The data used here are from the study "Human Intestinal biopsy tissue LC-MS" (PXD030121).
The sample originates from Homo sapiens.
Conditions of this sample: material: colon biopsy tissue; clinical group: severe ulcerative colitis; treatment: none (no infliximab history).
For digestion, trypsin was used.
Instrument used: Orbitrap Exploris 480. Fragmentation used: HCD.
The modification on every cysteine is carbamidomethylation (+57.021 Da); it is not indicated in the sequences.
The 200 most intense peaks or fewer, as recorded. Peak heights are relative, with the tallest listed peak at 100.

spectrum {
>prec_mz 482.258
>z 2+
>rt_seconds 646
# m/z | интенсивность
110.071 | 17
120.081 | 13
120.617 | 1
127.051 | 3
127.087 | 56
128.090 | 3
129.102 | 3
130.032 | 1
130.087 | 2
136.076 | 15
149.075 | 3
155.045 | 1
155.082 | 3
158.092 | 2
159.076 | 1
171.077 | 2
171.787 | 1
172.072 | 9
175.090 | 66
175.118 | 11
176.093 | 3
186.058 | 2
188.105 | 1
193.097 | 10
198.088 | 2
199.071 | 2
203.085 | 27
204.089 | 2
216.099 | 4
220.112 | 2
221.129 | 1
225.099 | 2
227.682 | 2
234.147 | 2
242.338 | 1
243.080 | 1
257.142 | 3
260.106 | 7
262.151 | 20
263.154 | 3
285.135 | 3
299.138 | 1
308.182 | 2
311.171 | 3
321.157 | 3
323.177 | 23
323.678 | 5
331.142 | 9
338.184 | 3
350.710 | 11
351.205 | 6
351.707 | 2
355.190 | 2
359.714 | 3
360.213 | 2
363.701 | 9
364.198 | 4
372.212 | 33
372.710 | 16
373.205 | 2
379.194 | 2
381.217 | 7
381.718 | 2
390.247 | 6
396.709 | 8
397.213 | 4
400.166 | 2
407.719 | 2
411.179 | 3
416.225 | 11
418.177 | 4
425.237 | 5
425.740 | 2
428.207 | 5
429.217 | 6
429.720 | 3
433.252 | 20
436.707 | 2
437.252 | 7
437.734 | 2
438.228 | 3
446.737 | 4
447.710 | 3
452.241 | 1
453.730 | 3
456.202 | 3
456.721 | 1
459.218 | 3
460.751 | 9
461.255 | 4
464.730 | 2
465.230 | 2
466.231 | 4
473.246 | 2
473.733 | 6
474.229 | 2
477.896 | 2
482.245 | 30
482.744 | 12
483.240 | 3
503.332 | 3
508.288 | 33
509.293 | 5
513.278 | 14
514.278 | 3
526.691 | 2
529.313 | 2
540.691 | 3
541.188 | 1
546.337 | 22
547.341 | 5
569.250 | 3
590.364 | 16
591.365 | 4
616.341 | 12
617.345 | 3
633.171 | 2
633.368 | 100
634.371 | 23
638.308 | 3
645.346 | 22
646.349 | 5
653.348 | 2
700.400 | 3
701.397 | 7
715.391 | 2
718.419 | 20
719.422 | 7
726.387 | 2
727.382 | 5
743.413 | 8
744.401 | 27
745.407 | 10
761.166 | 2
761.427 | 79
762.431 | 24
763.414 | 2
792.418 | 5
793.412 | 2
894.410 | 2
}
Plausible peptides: {"AMQSLK(carb)SR": "fairly high"}
Modified residues: carbamylation on K6
Calculated monoisotopic mass: 962.4967 Da
Intensity explained: 50%
Order not fixed by the main ion series: none
Annotation: 158.092 y1-NH3 | 175.090 a2 | 175.118 y1 | 176.093 a2 iso1 | 188.105 internal QS-CO | 198.088 internal QS-H2O | 203.085 b2 | 204.089 b2 iso1 | 216.099 internal QS | 260.106 internal MQ | 262.151 y2 | 263.154 y2 iso1 | 308.182 y5-H2O^2+ | 331.142 b3 | 372.212 y6-H2O^2+ | 372.710 y6-H2O^2+ iso1 | 381.217 y6^2+ | 381.718 y6^2+ iso1 | 400.166 b4-H2O | 416.225 y3-NH3 | 418.177 b4 | 433.252 y3 | 437.734 y7-H2O^2+ | 438.228 y7-NH3^2+ | 446.737 y7^2+ | 473.246 p-H2O^2+ | 529.313 y4-NH3 | 546.337 y4 | 547.341 y4 iso1 | 616.341 y5-NH3 | 617.345 y5-NH3 iso1 | 633.368 y5 | 634.371 y5 iso1 | 743.413 y6-H2O | 744.401 y6-NH3 | 745.407 y6-NH3 iso1 | 761.427 y6 | 762.431 y6 iso1